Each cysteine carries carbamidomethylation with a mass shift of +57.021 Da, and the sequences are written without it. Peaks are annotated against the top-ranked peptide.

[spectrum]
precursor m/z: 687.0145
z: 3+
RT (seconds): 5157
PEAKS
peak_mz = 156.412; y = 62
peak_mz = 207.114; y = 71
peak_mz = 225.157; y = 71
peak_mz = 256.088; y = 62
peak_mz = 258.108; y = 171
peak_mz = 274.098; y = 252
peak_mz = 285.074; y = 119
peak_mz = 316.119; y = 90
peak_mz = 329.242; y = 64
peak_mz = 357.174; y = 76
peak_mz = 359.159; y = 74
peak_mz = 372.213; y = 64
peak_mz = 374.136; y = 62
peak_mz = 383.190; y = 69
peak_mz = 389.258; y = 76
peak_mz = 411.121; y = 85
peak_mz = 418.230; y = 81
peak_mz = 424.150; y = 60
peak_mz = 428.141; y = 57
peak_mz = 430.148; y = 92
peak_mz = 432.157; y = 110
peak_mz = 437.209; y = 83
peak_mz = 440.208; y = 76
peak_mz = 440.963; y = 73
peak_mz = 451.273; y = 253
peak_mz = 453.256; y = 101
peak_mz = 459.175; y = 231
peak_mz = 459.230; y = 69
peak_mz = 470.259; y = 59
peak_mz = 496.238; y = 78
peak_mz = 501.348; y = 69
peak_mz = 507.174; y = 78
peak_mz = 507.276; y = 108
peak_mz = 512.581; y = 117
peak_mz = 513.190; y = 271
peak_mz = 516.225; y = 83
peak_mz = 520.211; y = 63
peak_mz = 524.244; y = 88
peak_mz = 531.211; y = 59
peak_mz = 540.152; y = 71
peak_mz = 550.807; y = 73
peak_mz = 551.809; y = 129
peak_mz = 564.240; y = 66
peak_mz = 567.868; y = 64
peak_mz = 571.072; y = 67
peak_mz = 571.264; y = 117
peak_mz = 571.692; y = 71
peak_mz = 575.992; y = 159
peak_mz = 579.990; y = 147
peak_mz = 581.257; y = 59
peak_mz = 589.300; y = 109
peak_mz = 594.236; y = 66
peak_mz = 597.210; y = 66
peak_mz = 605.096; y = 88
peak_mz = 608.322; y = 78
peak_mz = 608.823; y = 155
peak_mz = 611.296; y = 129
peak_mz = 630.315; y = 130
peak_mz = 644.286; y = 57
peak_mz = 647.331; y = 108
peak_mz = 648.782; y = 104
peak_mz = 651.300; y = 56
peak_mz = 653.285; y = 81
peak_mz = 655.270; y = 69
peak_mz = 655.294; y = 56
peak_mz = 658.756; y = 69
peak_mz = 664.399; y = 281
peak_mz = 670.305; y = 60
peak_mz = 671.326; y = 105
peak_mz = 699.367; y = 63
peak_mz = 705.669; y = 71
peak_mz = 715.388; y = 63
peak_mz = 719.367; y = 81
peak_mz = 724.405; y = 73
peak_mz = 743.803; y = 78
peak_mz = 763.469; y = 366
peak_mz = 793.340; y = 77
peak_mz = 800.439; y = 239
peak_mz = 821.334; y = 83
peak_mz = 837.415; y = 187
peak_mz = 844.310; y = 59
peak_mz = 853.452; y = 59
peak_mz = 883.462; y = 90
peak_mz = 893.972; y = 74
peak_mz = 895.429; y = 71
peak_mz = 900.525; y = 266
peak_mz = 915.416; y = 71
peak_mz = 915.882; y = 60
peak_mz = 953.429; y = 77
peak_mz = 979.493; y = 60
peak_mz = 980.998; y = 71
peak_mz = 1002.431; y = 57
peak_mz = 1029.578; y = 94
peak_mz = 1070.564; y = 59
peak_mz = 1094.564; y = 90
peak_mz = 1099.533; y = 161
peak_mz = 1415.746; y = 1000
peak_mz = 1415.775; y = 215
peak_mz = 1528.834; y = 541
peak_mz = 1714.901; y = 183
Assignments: y13 at 1415.746; y14 at 1528.834; y7 at 763.469; y6 at 664.399; b6-H2O at 513.190; y8 at 900.525; b3 at 274.098; y15^2+ at 800.439; y16 at 1714.901; ADA internal at 258.108; b13^2+ at 648.782; y9 at 1029.578; y11^2+ at 608.322; y10^2+ at 550.807; y13-H2O^2+ at 699.367; b3-H2O at 256.088; y19^2+ at 979.493; b6 at 531.211; b7 at 644.286
Plausible peptides:
* TGDADAITVDAEHVYLAGLK (prob. 99%)
Formula: C90H143N23O32 | Theoretical neutral mass: 2058.0269 Da | Mass error: -2.6 ppm | Matched intensity: 37% | Bonds covered: 12 of 19 | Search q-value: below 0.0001 | Observed mass: 2058.022 Da | Residues the ladder does not order: G2-D3, T8-V9, Y15-K20

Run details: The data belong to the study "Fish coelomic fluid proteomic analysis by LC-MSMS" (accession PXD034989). Protein digestion was performed with trypsin. The data come from timsTOF Pro.